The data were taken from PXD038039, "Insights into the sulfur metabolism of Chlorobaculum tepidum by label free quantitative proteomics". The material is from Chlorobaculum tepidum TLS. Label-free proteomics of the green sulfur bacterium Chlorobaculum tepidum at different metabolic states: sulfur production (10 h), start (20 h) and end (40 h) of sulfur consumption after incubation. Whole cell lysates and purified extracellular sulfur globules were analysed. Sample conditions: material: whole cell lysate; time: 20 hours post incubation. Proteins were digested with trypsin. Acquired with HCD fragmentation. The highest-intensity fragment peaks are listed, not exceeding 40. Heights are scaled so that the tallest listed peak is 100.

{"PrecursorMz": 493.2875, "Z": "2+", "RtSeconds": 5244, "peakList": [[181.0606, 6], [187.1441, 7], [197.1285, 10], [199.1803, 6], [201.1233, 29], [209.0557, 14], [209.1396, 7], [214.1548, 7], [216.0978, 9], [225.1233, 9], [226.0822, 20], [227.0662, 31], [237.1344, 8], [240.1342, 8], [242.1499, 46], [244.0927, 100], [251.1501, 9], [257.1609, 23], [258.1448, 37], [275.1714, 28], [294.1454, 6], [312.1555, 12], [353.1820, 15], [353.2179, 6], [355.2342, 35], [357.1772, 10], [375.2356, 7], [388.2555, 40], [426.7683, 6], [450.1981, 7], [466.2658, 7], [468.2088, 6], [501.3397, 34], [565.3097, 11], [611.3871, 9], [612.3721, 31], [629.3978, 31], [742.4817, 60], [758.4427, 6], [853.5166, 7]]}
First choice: DQLQLLQK
Estimated confidence: secure
Also possible: none
Molecular formula: C43H76N12O14
Calculated monoisotopic mass: 984.5604 Da
Precursor error: +0.1 ppm
Explained intensity: 73%
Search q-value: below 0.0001
From protein: Pentapeptide repeat family protein (CT2067, Q8KAT8)
Residues: 29-36
Species: Chlorobaculum tepidum
Observed mass: 984.560 Da
Residues whose order the peaks leave open: D1-Q2, Q7-K8
Explained peaks:
214.1548,internal QL-CO
216.0978,a2
226.0822,b2-H2O
227.0662,b2-NH3
242.1499,internal QL
244.0927,b2
257.1609,y2-H2O
258.1448,y2-NH3
275.1714,y2
355.2342,internal LQL
357.1772,b3
388.2555,y3
468.2088,b4-NH3
501.3397,y4
612.3721,y5-NH3
629.3978,y5
742.4817,y6
853.5166,y7-NH3